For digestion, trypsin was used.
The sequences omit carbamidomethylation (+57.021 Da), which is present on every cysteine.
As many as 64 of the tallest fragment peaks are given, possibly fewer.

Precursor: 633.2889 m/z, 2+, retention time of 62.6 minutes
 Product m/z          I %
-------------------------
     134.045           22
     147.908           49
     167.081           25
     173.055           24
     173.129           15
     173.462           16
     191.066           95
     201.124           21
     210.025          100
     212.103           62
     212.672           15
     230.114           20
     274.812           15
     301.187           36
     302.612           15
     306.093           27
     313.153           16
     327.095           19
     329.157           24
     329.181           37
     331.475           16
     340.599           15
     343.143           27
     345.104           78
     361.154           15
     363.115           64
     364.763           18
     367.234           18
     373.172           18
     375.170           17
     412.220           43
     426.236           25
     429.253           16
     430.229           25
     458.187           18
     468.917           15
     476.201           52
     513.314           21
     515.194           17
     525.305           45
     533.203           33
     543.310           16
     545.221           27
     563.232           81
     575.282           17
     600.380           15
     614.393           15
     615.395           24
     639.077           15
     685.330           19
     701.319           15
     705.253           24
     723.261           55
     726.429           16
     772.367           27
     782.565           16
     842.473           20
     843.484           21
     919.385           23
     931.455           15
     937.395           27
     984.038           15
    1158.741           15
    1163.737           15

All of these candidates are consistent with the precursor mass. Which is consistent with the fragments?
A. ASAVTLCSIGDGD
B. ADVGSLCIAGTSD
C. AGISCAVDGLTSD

A

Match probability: 0.99
Assigned peaks:
y1 134.045
y2-18 173.055
int VT-28 173.129
y2 191.066
int VT 201.124
b3-18 212.103
b3 230.114
a4 301.187
y3 306.093
b4 329.181
int LCS-18 343.143
y4-18 345.104
int LCS 361.154
y4 363.115
int SIGD 373.172
int TLC 375.170
b5-18 412.220
b5 430.229
y5-18 458.187
y5 476.201
b6-18 525.305
b6 543.310
y6-18 545.221
y6 563.232
b7-18 685.330
y7-18 705.253
y7 723.261
b8-18 772.367
y9-18 919.385
y9 937.395